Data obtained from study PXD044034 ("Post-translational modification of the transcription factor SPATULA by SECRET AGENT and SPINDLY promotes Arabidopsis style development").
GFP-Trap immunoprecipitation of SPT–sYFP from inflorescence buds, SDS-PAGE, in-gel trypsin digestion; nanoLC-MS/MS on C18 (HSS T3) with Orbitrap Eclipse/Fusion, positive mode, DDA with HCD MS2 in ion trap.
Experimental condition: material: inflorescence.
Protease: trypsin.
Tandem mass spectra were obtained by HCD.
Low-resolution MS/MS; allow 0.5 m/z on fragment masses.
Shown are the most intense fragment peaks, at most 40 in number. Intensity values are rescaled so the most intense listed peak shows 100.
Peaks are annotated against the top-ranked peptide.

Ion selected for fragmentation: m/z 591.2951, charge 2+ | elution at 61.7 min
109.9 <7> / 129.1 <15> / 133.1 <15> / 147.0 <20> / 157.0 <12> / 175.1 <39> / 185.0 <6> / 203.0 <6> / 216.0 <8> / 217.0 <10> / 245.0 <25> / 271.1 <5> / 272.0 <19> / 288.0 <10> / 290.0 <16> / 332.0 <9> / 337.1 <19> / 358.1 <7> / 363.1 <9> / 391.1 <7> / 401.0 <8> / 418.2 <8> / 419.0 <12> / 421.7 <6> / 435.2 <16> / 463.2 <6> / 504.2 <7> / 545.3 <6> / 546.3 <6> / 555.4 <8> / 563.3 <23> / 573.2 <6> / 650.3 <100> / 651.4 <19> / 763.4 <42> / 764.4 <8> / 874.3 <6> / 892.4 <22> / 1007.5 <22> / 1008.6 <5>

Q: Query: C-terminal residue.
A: Arginine, i.e. R.

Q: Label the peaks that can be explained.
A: 175.1: y1 +R | 288.0: y2 +L | 435.2: y3 +F | 563.3: y4 +Q | 650.3: y5 +S | 763.4: y6 +I | 892.4: y7 +E | 1007.5: y8 +D | 290.0: b3 +SSD | 419.0: b4 +E | 271.1: y2-NH3 | 418.2: y3-NH3 | 545.3: y4-H2O | 874.3: y7-H2O | 272.0: b3-H2O | 401.0: b4-H2O | 147.0: a2 | 391.1: a4 | 157.0: b2-H2O or y1-H2O | 651.4: y5 iso1 | 764.4: y6 iso1 | 1008.6: y8 iso1

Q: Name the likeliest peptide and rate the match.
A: SSDEISQFLR - secure, 99%

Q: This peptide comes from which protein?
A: Transcription factor SPATULA (SPT, Q9FUA4), residues 45 to 54 (shared; other genes: 2).

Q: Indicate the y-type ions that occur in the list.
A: y1, y2, y3, y4, y5, y6, y7 and y8.

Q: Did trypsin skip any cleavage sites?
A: Zero.

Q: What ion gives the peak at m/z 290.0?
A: The m/z 290.0 peak is b3, meaning the first 3 residues (SSD), charge 1+.